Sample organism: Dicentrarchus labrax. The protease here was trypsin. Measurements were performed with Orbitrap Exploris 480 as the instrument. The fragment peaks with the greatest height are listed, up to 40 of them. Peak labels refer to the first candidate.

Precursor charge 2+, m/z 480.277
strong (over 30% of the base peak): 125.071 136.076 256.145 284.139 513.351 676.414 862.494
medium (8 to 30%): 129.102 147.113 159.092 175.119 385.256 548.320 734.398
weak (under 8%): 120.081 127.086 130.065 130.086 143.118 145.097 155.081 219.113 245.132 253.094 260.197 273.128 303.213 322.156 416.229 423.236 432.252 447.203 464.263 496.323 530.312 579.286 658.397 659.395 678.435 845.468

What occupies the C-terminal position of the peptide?
K, that is, lysine.

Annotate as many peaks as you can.
676.414 -> y(5), 284.139 -> b(2), 513.351 -> y(4), 862.494 -> y(6), 256.145 -> a(2), 136.076 -> immonium Y, 129.102 -> y(1)-H2O, 159.092 -> immonium W, 147.113 -> y(1), 447.203 -> b(3), 496.323 -> y(4)-NH3, 130.086 -> y(1)-NH3, 530.312 -> int(YPLR), 423.236 -> y(6)-NH3(2+), 845.468 -> y(6)-NH3, 303.213 -> y(2)

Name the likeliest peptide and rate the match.
PWYPLRK, 99%

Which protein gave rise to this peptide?
SHSP domain-containing protein (A0A8P4K4R6), residues 20 to 26.

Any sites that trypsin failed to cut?
1, after R6.

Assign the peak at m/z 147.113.
That's y(1) at m/z 147.113, in other words the last residue (K), charge 1+.